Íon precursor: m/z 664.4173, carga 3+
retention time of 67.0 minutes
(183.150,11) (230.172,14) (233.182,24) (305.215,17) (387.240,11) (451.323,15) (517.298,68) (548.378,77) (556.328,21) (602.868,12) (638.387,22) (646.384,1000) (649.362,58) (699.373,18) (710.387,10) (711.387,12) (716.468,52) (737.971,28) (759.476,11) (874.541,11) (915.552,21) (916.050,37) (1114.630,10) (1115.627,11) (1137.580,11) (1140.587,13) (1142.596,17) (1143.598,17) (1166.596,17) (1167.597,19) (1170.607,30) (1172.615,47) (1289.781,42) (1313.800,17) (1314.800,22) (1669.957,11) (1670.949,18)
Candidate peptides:
1) (+304.21)-PDPAK(+304.21)SAPAPK(+304.21) (0.90)
Mods: a TMTpro tag on the N-terminus, a TMTpro tag on K5 and a TMTpro tag on K11
Mass error: +13.4 ppm
Intensity explained: 16%
Backbone bonds with an ion: 6 of 10
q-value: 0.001
Stretches of unproven order: P1-D2, P3-K5, P8-A9
Explained peaks: 548.38 -> y2+ | 517.30 -> b2+ | 716.47 -> y4+ | 737.97 -> y9++ | 638.39 -> b7++ | 305.22 -> whole tag | 451.32 -> y1+ | 602.87 -> b6++ | 874.54 -> y6+

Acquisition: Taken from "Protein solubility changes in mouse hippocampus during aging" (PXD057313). The specimen is from Mus musculus. Sample conditions: run type: fraction series; material: hippocampus; fraction: 6. The sample was digested using trypsin. Mass spectrometer: Orbitrap Exploris 480. Fragmentation method: HCD.